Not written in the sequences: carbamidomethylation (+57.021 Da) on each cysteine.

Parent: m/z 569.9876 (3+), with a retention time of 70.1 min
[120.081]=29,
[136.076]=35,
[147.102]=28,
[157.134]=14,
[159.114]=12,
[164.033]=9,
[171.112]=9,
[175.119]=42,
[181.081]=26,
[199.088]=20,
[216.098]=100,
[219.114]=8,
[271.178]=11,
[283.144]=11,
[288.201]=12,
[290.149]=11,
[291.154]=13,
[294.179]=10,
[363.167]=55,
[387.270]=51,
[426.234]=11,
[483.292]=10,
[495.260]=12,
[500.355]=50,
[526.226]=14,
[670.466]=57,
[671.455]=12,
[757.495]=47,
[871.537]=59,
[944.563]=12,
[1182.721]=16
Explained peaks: 120.081 = Imm-F | 136.076 = Imm-Y | 171.112 = int. VA | 175.119 = y1+ | 216.098 = b2+ | 271.178 = y2-NH3+ | 288.201 = y2+ | 363.167 = b3+ | 387.270 = y3+ | 426.234 = int. PTLN | 500.355 = y4+ | 526.226 = b4+ | 670.466 = y6+ | 757.495 = y7+ | 871.537 = y8+ | 1182.721 = y11+
Potential peptides:
1. SQFYPTLNSVAIVLR 99%
Modifications: none | Formula: C79H126N20O22 | Monoisotopic mass: 1706.9356 Da | Error: +3.2 ppm | Intensity explained: 74% | Bond coverage: 10 of 14 | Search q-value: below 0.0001 | Order not shown by the fragments: S1-Q2, P5-L7, V10-A11

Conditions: The specimen is from Brucella abortus. The sample: strain: 104-M; material: cells. Protease for the digest: trypsin. The data come from Q Exactive.